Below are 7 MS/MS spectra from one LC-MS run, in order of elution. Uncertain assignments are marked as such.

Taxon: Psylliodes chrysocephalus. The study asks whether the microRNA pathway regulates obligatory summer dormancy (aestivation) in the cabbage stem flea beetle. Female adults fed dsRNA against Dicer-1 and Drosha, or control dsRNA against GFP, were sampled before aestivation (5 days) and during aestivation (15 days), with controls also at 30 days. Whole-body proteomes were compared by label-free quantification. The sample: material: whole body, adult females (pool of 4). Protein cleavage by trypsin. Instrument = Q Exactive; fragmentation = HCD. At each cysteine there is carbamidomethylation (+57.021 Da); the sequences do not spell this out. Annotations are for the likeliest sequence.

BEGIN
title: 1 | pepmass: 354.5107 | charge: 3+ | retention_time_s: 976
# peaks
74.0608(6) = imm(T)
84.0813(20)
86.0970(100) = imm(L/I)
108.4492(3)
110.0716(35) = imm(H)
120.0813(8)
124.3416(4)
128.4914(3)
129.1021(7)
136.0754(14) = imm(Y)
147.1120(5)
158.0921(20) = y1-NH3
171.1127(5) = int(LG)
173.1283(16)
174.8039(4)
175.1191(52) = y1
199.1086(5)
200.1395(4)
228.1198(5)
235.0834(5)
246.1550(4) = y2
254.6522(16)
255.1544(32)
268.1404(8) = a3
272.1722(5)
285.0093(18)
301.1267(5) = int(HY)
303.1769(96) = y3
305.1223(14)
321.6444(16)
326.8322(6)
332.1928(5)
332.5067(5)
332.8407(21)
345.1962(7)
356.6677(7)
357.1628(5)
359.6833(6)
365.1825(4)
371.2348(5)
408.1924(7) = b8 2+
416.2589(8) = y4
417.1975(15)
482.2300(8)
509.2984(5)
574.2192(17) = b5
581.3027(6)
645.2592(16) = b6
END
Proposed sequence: GTHYDALGAR isolated at M+1
Confidence: firm, 98%
Molecular formula: C45H69N15O15 | Protein match: Microtubule-associated protein RP/EB family member 1 (PSYICH_LOCUS1335, A0A9P0CF06) | Order taken from the database: G1-D5

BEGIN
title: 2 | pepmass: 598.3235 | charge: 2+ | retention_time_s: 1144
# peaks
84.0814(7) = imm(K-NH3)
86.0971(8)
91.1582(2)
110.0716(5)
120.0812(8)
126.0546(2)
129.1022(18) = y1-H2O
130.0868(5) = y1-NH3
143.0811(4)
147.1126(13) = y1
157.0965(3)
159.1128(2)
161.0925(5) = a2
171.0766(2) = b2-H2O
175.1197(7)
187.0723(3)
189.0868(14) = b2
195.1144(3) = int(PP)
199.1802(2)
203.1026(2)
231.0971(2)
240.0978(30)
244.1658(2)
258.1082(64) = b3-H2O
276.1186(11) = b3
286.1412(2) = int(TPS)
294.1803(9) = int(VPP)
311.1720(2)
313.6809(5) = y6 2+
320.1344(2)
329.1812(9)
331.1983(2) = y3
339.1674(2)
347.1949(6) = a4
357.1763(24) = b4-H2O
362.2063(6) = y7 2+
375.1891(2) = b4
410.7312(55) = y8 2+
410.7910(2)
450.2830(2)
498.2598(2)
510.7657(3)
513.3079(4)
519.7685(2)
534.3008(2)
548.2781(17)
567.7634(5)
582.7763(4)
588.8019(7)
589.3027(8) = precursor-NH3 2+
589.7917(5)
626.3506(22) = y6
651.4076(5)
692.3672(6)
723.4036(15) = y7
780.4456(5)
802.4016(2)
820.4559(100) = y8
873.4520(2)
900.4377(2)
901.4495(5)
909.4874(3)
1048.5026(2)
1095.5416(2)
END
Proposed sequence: STSVPPPPTPSK isolated at M+1
Confidence: firm, 99%
Molecular formula: C53H87N13O18 | Protein match: Ig-like domain-containing protein (PSYICH_LOCUS13317, A0A9P0D3B4) | Order taken from the database: S1-T2, P7-T9, P10-S11

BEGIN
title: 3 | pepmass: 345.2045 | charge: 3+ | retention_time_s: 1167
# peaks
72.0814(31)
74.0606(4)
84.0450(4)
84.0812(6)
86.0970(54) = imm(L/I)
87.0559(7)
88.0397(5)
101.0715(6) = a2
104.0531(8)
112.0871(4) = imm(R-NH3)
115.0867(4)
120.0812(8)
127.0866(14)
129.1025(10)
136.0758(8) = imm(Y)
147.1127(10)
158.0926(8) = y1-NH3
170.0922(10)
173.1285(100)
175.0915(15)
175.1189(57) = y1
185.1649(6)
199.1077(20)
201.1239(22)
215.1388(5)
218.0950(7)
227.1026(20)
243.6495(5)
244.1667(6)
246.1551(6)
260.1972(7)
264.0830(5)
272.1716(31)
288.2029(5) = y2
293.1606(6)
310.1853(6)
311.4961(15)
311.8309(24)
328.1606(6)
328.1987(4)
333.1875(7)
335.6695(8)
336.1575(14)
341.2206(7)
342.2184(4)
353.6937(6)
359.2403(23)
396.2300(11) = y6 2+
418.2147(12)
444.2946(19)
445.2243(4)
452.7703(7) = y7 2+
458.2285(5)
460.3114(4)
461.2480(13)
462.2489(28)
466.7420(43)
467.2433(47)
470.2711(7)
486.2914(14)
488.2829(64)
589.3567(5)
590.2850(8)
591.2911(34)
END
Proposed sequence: GAISYRPIR isolated at M+1
Confidence: fair, 80%

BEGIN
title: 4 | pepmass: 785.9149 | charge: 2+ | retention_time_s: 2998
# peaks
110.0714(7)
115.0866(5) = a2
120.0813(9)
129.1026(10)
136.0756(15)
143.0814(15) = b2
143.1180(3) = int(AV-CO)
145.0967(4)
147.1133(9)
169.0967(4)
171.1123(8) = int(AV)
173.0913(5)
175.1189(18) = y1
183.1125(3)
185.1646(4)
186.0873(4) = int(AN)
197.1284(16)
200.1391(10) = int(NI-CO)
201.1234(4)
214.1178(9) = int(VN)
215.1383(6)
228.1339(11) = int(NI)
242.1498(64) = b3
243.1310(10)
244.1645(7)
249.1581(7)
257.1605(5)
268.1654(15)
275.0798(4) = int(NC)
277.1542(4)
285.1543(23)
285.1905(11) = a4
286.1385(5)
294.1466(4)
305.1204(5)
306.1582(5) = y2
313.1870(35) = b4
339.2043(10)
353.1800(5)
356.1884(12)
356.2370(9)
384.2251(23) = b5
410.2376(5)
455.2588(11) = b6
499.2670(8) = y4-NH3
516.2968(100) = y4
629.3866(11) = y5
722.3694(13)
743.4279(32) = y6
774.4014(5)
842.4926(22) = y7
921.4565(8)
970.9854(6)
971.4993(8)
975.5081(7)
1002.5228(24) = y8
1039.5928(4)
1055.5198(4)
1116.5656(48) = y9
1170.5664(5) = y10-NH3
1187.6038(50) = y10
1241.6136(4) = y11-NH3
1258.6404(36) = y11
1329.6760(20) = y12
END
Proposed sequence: AAVAAANCVNIPLMR
Confidence: firm, 99%
Molecular formula: C66H115N21O19S2 | Protein match: Sidoreflexin (PSYICH_LOCUS7714, A0A9P0CYQ5) | Order taken from the database: P12-L13

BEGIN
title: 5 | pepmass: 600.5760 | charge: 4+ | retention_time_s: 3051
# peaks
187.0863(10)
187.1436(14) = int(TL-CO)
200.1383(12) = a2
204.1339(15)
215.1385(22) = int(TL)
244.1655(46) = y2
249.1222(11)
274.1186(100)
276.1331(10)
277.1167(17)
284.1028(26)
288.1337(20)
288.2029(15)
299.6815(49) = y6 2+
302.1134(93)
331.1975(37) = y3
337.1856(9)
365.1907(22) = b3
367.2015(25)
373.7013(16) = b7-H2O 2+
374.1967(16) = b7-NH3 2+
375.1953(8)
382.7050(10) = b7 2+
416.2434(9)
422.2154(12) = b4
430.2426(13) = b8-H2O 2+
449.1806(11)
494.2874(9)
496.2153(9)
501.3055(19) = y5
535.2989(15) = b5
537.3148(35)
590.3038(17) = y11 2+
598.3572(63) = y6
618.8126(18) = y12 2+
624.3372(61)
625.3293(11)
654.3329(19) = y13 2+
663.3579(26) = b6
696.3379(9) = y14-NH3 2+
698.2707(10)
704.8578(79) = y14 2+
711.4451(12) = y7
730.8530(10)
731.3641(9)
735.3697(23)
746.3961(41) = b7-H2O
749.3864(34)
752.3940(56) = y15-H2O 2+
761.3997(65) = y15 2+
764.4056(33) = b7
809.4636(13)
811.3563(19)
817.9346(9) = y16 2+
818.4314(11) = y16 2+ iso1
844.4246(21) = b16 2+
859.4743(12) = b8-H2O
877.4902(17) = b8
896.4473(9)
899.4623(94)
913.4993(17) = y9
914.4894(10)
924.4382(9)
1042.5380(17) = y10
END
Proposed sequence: NIHGLQTLLTAGHESDLPGISPK isolated at M+1
Confidence: firm, 99%
Molecular formula: C105H172N30O34 | Protein match: Luciferin 4-monooxygenase (PSYICH_LOCUS7509, A0A9P0CUF8) | Order taken from the database: N1-H3, S15-D16, G19-I20, P22-K23

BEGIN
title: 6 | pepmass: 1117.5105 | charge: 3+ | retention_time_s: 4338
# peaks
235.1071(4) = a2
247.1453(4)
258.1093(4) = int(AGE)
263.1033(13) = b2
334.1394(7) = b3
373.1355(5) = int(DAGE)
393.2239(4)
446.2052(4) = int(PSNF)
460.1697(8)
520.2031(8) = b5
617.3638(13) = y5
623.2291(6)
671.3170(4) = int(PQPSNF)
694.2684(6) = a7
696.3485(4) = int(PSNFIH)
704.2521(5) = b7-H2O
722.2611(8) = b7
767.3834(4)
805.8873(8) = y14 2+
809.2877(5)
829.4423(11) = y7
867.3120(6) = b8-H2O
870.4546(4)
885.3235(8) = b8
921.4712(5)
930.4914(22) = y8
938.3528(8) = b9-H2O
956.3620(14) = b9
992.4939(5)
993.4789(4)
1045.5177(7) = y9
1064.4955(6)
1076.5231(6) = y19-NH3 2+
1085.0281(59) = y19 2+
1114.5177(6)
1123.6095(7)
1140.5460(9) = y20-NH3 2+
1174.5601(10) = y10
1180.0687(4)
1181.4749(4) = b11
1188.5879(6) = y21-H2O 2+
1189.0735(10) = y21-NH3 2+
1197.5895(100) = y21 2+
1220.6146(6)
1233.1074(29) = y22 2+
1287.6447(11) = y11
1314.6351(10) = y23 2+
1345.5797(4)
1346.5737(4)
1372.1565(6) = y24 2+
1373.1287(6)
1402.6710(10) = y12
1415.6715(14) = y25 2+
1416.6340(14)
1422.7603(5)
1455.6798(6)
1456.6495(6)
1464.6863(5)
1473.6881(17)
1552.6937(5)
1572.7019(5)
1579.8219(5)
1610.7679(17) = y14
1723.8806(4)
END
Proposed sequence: FDAGESDYAPQPSNFIHADIEDTPDILSER isolated at M+1
Confidence: firm, 99%
Molecular formula: C146H213N37O54 | Protein match: Glycoside hydrolase family 31 (PSYICH_LOCUS4516, A0A9P0CPN3) | Order taken from the database: F1-D2, G4-E5, P10-Q11, P12-I16, H17-A18, P24-D25, I26-R30

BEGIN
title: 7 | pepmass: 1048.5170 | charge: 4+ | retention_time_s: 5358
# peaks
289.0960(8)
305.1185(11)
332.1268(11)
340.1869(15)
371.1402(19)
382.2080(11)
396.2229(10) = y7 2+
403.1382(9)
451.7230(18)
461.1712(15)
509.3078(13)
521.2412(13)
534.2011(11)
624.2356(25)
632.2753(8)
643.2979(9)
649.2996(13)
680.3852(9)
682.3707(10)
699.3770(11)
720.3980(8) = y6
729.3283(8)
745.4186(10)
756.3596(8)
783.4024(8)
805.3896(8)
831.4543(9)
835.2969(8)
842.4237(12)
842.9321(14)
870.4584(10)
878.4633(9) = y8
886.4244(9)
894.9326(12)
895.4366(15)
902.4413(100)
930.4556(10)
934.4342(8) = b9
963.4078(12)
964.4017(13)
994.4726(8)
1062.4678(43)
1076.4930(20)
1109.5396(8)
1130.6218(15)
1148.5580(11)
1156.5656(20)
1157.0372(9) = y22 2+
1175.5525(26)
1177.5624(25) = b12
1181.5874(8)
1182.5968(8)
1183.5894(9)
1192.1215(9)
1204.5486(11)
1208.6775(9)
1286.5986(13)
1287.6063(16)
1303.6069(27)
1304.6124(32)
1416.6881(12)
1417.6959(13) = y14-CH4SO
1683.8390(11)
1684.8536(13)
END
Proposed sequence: LCGSGFQAIVSGLQDIETGCAEISLTGGVENM[Oxidation]SASPYVVR isolated at M+2
Confidence: tentative, 55%
Other contenders: LCGSGFQAIVSGLQ[Deamidated]DIETGCAEISLTGGVENM[Oxidation]SASPYVVR isolated at M+1 [speculative, 5%]